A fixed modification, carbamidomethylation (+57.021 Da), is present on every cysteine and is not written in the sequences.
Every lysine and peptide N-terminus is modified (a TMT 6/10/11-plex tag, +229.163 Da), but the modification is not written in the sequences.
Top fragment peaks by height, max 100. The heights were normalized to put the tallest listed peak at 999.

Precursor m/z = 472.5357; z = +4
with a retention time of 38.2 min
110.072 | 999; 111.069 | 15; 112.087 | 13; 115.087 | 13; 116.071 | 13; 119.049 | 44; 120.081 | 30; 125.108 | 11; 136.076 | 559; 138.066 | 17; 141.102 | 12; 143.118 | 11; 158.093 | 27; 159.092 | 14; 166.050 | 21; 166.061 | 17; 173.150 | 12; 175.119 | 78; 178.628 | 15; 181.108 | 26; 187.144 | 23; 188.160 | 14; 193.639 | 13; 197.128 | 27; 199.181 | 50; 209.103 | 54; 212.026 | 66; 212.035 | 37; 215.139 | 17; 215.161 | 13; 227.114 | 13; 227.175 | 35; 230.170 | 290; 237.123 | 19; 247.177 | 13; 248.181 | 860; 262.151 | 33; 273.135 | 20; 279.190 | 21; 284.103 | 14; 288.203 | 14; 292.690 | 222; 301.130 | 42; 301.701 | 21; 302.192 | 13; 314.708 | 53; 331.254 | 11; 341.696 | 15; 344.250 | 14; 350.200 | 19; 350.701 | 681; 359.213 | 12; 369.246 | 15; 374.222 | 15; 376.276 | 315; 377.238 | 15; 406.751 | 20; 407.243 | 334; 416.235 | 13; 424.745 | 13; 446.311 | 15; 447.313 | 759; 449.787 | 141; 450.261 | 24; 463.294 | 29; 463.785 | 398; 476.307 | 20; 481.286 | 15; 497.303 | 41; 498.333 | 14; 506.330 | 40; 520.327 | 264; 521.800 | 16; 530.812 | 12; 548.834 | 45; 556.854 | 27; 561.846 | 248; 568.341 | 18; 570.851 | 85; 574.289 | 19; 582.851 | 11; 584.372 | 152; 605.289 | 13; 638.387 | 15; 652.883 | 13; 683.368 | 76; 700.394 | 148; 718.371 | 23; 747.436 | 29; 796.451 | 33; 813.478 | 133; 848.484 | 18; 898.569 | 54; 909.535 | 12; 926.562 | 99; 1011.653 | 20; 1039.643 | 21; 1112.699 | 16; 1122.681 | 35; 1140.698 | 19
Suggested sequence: RAGADLILTYHAK (very high)
Mods: only the fixed ones | Molecular formula: C80[13C]8H145N21[15N]2O22 | Calculated mass: 1886.1144 Da | Explained intensity: 75% | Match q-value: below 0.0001
Interpreted peaks: imm. H at 110.072 | imm. R-NH3 at 112.087 | imm. Y at 136.076 | internal HA-CO at 181.108 | internal LT-CO at 187.144 | b1^2 at 193.639 | internal LT-H2O at 197.128 | internal LI-CO at 199.181 | internal HA at 209.103 | internal LT at 215.139 | internal LI at 227.175 | tag ion at 230.170 | internal YH-CO at 273.135 | y3^2 at 292.690 | internal YH at 301.130 | b5-H2O^2 at 341.696 | b5^2 at 350.701 | y4^2 at 374.222 | y1 at 376.276 | b6^2 at 407.243 | y5-NH3^2 at 416.235 | y5^2 at 424.745 | y2 at 447.313 | b7^2 at 463.785 | y6^2 at 481.286 | b3-NH3 at 497.303 | b8^2 at 520.327 | b9-H2O^2 at 561.846 | b4-NH3 at 568.341 | b9^2 at 570.851 | y3 at 584.372 | b5-NH3 at 683.368 | b5 at 700.394 | y4 at 747.436 | b6-NH3 at 796.451 | b6 at 813.478 | y5 at 848.484 | a7 at 898.569 | b7-NH3 at 909.535 | b7 at 926.562 | a8 at 1011.653 | b8 at 1039.643 | a9 at 1112.699 | b9-H2O at 1122.681 | b9 at 1140.698

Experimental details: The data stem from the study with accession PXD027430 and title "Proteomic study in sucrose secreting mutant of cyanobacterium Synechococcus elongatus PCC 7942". The biological source of the sample is Synechococcus elongatus PCC 7942 = FACHB-805. Cleaved with trypsin. The instrument was Q Exactive HF.